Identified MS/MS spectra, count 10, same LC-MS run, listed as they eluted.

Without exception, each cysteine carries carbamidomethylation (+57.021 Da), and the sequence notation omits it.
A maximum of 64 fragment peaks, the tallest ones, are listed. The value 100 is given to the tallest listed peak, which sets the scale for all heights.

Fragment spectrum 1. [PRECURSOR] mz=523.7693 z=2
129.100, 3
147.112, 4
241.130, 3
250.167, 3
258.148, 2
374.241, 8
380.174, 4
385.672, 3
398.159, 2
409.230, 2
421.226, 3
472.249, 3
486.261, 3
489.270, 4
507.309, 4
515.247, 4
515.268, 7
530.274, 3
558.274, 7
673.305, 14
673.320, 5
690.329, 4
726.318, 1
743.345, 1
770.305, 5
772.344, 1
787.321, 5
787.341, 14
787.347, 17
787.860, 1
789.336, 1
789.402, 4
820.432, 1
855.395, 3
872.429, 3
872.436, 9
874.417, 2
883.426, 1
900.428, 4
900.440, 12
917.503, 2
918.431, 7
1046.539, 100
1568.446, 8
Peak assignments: 147.11 -> y1; 374.24 -> y3; 489.27 -> y4; 789.40 -> y6; 421.23 -> b3; 558.27 -> b4; 673.31 -> b5; 787.35 -> b6; 900.43 -> b7; 472.25 -> y4-NH3; 241.13 -> b2-NH3; 872.44 -> a7; 515.27 -> precursor-NH3^2+; 1046.54 -> precursor
Best hit: TRYHDNLK - 0.99
Formula: C45H71N15O14 | Mass error: -6.2 ppm | Observed mass: 1045.524 Da

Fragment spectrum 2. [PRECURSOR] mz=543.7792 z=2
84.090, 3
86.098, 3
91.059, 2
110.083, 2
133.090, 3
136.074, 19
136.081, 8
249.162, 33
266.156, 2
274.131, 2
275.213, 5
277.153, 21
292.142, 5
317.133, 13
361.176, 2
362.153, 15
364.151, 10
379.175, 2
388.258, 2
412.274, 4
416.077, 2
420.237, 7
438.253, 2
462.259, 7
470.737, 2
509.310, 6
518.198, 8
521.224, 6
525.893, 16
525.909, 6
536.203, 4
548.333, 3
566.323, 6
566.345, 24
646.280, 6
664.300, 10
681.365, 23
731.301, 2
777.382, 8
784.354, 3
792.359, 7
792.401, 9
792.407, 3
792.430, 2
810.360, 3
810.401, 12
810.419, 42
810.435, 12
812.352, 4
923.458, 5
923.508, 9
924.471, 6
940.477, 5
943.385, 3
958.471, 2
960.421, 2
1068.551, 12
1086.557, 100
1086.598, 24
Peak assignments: 275.21 -> y2; 412.27 -> y3; 509.31 -> y4; 566.35 -> y5; 681.37 -> y6; 810.42 -> y7; 923.51 -> y8; 462.26 -> y8^2+; 277.15 -> b2; 521.22 -> b4; 812.35 -> b7; 940.48 -> b8; 470.74 -> b8^2+; 792.40 -> y7-H2O; 249.16 -> a2; 292.14 -> internal GPH; 420.24 -> internal GPHK; 86.10 -> Imm-L/I; 136.07 -> Imm-Y
Best hit: YLEDGPHKK - 0.99
Formula: C49H75N13O15 | Mass error: -6.2 ppm | Observed mass: 1085.544 Da

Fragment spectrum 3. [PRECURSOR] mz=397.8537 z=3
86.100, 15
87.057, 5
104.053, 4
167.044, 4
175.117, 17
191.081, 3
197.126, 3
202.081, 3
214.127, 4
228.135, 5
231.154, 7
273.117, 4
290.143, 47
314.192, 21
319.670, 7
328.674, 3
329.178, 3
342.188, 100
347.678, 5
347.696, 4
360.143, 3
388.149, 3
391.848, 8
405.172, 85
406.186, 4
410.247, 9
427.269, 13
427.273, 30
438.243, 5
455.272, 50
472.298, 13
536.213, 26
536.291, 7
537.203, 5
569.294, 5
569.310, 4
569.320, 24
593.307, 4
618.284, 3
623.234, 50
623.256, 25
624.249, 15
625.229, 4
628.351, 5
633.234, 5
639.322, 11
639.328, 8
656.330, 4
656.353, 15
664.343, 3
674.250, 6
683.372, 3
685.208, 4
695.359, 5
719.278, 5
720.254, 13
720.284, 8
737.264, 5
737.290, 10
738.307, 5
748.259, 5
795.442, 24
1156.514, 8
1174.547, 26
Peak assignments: 175.12 -> y1; 290.14 -> y2; 405.17 -> y3; 536.21 -> y4; 623.23 -> y5; 737.29 -> y6; 214.13 -> b2; 342.19 -> b3; 455.27 -> b4; 569.32 -> b5; 656.35 -> b6; 328.67 -> b6^2+; 273.12 -> y2-NH3; 388.15 -> y3-NH3; 719.28 -> y6-H2O; 720.25 -> y6-NH3; 360.14 -> y6-H2O^2+; 438.24 -> b4-NH3; 639.32 -> b6-NH3; 319.67 -> b6-H2O^2+; 314.19 -> a3; 427.27 -> a4; 628.35 -> a6; 391.85 -> precursor-H2O^3+; 202.08 -> internal NS; 228.14 -> internal IN; 87.06 -> Imm-N; 104.05 -> Imm-M
Best hit: RGQINSMDDR - 0.99
Formula: C45H78N18O18S | Mass error: -5.8 ppm | Observed mass: 1190.539 Da

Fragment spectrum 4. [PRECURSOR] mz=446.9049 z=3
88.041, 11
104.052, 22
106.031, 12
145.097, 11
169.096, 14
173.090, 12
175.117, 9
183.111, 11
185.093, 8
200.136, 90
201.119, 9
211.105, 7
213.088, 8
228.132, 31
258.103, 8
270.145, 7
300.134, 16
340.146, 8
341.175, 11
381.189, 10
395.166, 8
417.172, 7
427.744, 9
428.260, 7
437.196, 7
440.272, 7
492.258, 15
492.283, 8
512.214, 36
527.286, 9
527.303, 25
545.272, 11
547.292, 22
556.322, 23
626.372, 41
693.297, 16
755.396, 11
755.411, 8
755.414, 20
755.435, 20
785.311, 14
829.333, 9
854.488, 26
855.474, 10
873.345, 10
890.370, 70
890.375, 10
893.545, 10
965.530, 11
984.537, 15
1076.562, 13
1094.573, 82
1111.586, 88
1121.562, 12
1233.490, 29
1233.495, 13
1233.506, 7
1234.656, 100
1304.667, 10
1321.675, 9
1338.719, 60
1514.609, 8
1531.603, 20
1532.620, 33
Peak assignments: 175.12 -> y1; 440.27 -> y3; 527.30 -> y4; 626.37 -> y5; 755.41 -> y6; 854.49 -> y7; 427.74 -> y7^2+; 492.26 -> y8^2+; 1111.59 -> y9; 228.13 -> b2; 547.29 -> y9-H2O^2+; 211.11 -> b2-NH3; 200.14 -> a2
Best hit: NIQEVEVSHKR - 0.99
Formula: C56H95N19O19 | Mass error: -9.2 ppm | Observed mass: 1337.693 Da

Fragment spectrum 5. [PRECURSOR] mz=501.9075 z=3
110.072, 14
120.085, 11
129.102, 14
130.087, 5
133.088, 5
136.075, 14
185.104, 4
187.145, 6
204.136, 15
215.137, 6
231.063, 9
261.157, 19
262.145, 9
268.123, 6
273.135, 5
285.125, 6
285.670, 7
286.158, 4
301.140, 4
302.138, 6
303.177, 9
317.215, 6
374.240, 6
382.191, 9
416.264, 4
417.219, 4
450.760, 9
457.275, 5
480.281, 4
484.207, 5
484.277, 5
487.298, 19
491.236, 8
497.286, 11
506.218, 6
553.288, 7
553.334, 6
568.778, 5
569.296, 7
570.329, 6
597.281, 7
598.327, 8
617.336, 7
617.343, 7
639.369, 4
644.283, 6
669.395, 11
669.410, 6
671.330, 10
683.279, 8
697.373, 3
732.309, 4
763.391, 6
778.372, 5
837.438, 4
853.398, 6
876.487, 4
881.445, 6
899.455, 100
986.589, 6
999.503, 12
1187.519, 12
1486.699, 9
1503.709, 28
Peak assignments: 317.22 -> y3; 480.28 -> y4; 617.34 -> y5; 999.50 -> y9; 568.78 -> y10^2+; 1187.52 -> b10; 129.10 -> y1-H2O; 130.09 -> y1-NH3; 732.31 -> b7-H2O; 1503.71 -> precursor; 110.07 -> Imm-H; 136.08 -> Imm-Y
Best hit: YGFHGTSHHYVAK - 0.90
Formula: C70H94N20O18 | Mass error: -3.2 ppm | Observed mass: 1502.701 Da

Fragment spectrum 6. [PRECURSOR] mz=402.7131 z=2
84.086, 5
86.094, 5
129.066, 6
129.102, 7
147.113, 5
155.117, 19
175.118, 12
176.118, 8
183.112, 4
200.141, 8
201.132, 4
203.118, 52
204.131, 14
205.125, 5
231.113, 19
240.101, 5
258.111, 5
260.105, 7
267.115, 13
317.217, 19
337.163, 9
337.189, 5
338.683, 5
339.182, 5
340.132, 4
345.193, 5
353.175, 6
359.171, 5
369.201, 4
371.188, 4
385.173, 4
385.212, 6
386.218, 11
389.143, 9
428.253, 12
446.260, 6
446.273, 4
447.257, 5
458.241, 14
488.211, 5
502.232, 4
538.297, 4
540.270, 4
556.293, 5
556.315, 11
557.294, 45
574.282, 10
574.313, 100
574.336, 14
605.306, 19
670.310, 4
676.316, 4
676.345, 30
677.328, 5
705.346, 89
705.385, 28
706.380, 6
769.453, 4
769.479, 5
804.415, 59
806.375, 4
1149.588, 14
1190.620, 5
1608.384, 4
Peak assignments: 147.11 -> y1; 204.13 -> y2; 317.22 -> y3; 446.26 -> y4; 574.31 -> y5; 705.35 -> y6; 353.18 -> y6^2+; 231.11 -> b2; 359.17 -> b3; 488.21 -> b4; 129.10 -> y1-H2O; 428.25 -> y4-H2O; 556.32 -> y5-H2O; 557.29 -> y5-NH3; 203.12 -> a2; 804.42 -> precursor; 260.11 -> internal MQ; 371.19 -> internal QEI; 389.14 -> internal MQE; 86.09 -> Imm-L/I
Best hit: VMQEIGK - 0.90
Formula: C34H61N9O11S | Mass error: -11.8 ppm | Observed mass: 803.412 Da

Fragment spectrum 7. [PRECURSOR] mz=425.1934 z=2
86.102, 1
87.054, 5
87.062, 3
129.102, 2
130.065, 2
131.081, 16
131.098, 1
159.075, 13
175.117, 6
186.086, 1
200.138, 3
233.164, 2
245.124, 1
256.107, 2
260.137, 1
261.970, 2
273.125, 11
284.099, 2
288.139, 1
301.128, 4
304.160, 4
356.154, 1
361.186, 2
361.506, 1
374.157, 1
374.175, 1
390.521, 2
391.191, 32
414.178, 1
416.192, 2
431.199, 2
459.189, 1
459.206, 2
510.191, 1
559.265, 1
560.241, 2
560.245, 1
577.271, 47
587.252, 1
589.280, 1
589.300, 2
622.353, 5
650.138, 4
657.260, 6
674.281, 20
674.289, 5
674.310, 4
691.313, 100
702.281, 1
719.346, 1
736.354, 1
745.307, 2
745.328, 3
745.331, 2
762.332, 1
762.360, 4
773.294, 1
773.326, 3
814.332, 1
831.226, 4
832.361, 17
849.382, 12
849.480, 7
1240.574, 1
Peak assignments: 175.12 -> y1; 304.16 -> y2; 391.19 -> y3; 577.27 -> y4; 691.31 -> y5; 762.36 -> y6; 159.08 -> b2; 459.21 -> b4; 559.27 -> y4-H2O; 560.25 -> y4-NH3; 674.29 -> y5-NH3; 745.33 -> y6-NH3; 657.26 -> b6-H2O; 131.08 -> a2; 245.12 -> a3; 431.20 -> a4; 416.19 -> precursor-H2O^2+; 849.38 -> precursor; 186.09 -> internal AN; 301.13 -> internal NW; 87.05 -> Imm-N
Best hit: SANWSER - 0.99
Formula: C35H52N12O13 | Mass error: -6.4 ppm | Observed mass: 848.372 Da

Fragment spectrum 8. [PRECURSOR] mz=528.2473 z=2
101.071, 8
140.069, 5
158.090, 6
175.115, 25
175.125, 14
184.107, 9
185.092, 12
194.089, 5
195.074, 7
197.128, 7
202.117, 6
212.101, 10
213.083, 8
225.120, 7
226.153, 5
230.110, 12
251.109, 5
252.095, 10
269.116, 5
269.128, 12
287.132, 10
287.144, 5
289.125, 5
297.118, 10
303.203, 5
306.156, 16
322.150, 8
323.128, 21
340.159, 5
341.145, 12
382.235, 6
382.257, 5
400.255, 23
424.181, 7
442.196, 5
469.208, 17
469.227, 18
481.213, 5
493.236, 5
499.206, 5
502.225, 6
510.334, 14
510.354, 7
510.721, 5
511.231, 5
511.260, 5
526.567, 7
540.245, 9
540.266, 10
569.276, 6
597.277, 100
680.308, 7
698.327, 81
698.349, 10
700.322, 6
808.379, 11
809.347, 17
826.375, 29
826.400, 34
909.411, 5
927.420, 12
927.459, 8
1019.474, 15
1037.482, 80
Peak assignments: 306.16 -> y2; 469.23 -> y3; 540.27 -> y4; 597.28 -> y5; 698.33 -> y6; 826.40 -> y7; 927.42 -> y8; 230.11 -> b2; 158.09 -> y1-NH3; 680.31 -> y6-H2O; 808.38 -> y7-H2O; 809.35 -> y7-NH3; 909.41 -> y8-H2O; 212.10 -> b2-H2O; 213.08 -> b2-NH3; 340.16 -> b3-H2O; 341.15 -> b3-NH3; 442.20 -> b4-NH3; 499.21 -> b5-NH3; 569.28 -> b6-H2O; 101.07 -> a1; 202.12 -> a2; 287.13 -> internal QTG
Best hit: QTQTGAYMR - 0.99
Formula: C43H70N14O15S | Mass error: -6.2 ppm | Observed mass: 1054.480 Da

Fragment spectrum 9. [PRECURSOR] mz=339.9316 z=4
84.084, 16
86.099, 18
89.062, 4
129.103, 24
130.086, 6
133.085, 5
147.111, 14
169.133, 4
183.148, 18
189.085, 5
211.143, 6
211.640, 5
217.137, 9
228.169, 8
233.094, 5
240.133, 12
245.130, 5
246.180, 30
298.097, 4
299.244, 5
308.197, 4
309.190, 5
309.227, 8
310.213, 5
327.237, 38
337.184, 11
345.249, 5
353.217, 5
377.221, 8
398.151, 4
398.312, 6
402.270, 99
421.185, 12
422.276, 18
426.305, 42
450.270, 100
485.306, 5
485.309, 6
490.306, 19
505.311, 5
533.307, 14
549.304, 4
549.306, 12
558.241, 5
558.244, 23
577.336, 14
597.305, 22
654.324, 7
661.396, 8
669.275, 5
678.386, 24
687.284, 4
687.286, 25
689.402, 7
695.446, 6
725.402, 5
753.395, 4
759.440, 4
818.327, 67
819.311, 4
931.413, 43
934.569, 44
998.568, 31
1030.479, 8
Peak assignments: 147.11 -> y1; 421.19 -> y3; 558.24 -> y4; 687.29 -> y5; 818.33 -> y6; 931.41 -> y7; 1030.48 -> y8; 228.17 -> b2; 327.24 -> b3; 426.31 -> b4; 129.10 -> y1-H2O; 130.09 -> y1-NH3; 669.28 -> y5-H2O; 211.14 -> b2-NH3; 309.23 -> b3-H2O; 310.21 -> b3-NH3; 299.24 -> a3; 398.31 -> a4; 398.15 -> internal MEH
Best hit: KVVVIMEHCNK - 0.99
Formula: C58H101N17O16S2 | Mass error: -5.9 ppm | Observed mass: 1355.697 Da

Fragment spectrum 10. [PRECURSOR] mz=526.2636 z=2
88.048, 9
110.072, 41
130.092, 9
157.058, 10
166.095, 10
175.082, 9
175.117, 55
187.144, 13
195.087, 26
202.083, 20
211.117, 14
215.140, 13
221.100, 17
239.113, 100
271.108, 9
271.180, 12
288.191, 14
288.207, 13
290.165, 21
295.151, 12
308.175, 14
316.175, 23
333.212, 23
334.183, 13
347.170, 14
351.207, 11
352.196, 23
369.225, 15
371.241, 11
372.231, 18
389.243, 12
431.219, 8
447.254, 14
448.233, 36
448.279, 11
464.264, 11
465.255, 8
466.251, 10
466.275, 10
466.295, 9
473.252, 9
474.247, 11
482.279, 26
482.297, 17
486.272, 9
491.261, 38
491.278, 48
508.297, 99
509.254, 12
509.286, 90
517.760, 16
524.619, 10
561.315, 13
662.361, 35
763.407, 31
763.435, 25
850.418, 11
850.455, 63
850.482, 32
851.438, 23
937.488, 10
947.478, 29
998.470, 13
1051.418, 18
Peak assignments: 333.21 -> y3; 448.23 -> y4; 561.32 -> y5; 662.36 -> y6; 763.41 -> y7; 850.46 -> y8; 937.49 -> y9; 202.08 -> b2; 431.22 -> y4-NH3; 271.11 -> b3-H2O; 517.76 -> precursor-NH3^2+
Best hit: NSSTTLDSVK - 0.99
Formula: C42H74N12O19 | Mass error: -6.3 ppm | Observed mass: 1050.513 Da

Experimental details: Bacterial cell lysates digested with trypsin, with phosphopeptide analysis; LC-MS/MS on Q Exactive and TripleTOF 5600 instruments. Sample details: organism: Helicobacter pylori. Cleavage enzyme: trypsin.